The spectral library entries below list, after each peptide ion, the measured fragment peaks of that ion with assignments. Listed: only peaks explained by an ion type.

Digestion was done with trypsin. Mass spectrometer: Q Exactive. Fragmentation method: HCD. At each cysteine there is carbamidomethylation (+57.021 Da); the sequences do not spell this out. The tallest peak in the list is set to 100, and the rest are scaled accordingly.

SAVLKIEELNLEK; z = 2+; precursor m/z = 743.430
[129.102, 24] <y(1)-H2O>
[130.086, 7] <y(1)-NH3>
[131.081, 5] <a(2)>
[147.112, 14] <y(1)>
[159.076, 50] <b(2)>
[230.148, 6] <a(3)>
[240.133, 4] <b(3)-H2O>
[258.144, 100] <b(3)>
[343.233, 6] <a(4)>
[353.216, 4] <b(4)-H2O>
[371.229, 9] <b(4)>
[485.270, 5] <y(4)-H2O>
[500.269, 4] <int(KIEE)>
[503.281, 11] <y(4)>
[616.360, 11] <y(5)>
[1115.623, 25] <y(9)>
[1228.712, 8] <y(10)>
Confidence: 0.99

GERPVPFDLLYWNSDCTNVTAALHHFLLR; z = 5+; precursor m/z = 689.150
[110.072, 20] <immonium H>
[120.081, 32] <immonium F>
[133.043, 12] <immonium C(cam)>
[136.076, 100] <immonium Y>
[145.097, 9] <int(TA-CO)>
[159.092, 72] <immonium W>
[173.092, 13] <int(TA)>
[175.119, 27] <y(1)>
[201.123, 11] <int(VT)>
[202.083, 9] <int(NS)>
[229.119, 9] <int(DL)>
[244.130, 7] <int(TAA)>
[301.129, 9] <int(WN)>
[318.678, 9] <b(6)++>
[322.155, 23] <int(YW-CO)>
[350.151, 20] <int(YW)>
[360.156, 37] <int(PFD)>
[401.288, 8] <y(3)>
[411.741, 19] <y(6)++>
[449.723, 9] <b(8)++>
[503.801, 12] <y(8)++>
[506.269, 28] <b(9)++>
[511.302, 15] <a(5)>
[539.295, 45] <b(5)>
[548.355, 22] <y(4)>
[562.810, 15] <b(10)++>
[589.843, 40] <y(10)++>
[639.381, 17] <y(11)++>
[685.416, 36] <y(5)>
[696.403, 16] <y(12)++>
[746.925, 14] <y(13)++>
[822.473, 35] <y(6)>
[826.933, 13] <y(14)++>
[898.442, 64] <b(8)>
[927.968, 15] <y(16)++>
[976.482, 15] <y(17)-NH3++>
[984.990, 18] <y(17)++>
[1006.591, 14] <y(8)>
[1011.527, 30] <b(9)>
[1077.637, 9] <y(9)>
[1124.613, 19] <b(10)>
[1178.675, 16] <y(10)>
Confidence: 0.99